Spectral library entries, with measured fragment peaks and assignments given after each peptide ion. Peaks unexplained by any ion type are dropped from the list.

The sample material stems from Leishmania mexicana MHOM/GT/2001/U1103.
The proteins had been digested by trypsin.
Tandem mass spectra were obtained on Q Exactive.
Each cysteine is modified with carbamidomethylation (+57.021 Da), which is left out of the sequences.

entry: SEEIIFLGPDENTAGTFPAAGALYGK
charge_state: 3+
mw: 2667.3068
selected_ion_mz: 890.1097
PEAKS
189.087[154] "a2"
204.134[138] "y2"
213.088[44] "int(PD)"
215.140[17] "int(EI-CO)"
217.082[439] "b2"
233.165[63] "int(IF-CO)"
240.134[39] "int(PAA)"
243.132[37] "int(EI)"
261.160[75] "int(IF)"
270.107[106] "int(GPD)"
297.155[20] "int(PAAG)"
328.112[17] "b3-H2O"
342.130[75] "int(PDE)"
346.125[846] "b3"
367.198[258] "y3"
368.193[186] "int(PAAGA)"
399.151[72] "int(GPDE)"
424.238[126] "y9^2"
431.214[101] "a4"
441.198[64] "b4-H2O"
456.173[38] "int(PDEN)"
459.209[551] "b4"
480.285[112] "y4"
481.279[217] "int(PAAGAL)"
544.297[16] "a5"
554.280[35] "b5-H2O"
572.293[155] "b5"
608.343[179] "y6"
679.379[191] "y7"
701.349[61] "b6-H2O"
719.366[137] "b6"
750.413[75] "y8"
847.468[999] "y9"
994.537[151] "y10"
1134.598[35] "y12-H2O"
1152.605[254] "y12"
$$$$
Est. probability: 0.99